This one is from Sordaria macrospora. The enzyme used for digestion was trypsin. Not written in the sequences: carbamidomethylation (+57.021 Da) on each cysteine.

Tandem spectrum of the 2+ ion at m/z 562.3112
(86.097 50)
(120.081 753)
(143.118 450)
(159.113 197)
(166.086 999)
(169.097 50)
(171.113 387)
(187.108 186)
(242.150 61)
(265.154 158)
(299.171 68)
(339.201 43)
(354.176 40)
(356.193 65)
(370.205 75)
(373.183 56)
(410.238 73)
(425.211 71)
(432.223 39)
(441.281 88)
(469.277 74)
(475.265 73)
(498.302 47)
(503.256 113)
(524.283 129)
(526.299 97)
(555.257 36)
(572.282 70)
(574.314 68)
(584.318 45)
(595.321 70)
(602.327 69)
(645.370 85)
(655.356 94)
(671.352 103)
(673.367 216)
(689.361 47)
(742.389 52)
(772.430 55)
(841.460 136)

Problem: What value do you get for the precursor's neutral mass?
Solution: The neutral mass is 1122.608 Da, from (m/z − 1.00728) × 2.

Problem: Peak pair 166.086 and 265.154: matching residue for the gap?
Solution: The gap equals 99.068 and corresponds to valine (V), which has a residue mass of 99.068.

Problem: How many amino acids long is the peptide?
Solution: A total of 12 residues.

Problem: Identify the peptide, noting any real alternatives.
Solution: AVAGGLGFVSVF
Probability: 99%

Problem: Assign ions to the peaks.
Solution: {"y1+": 166.086, "y2+": 265.154, "b2+": 171.113, "b3+": 242.150, "b4+": 299.171, "b5+": 356.193, "b6+": 469.277, "b7+": 526.299, "b8+": 673.367, "b9+": 772.430, "b10-H2O+": 841.460, "a2+": 143.118, "a6+": 441.281, "a7+": 498.302, "a8+": 645.370, "internal-VS-CO": 159.113, "internal-VS-H2O": 169.097, "internal-VS": 187.108, "Imm-L/I": 86.097, "Imm-F": 120.081}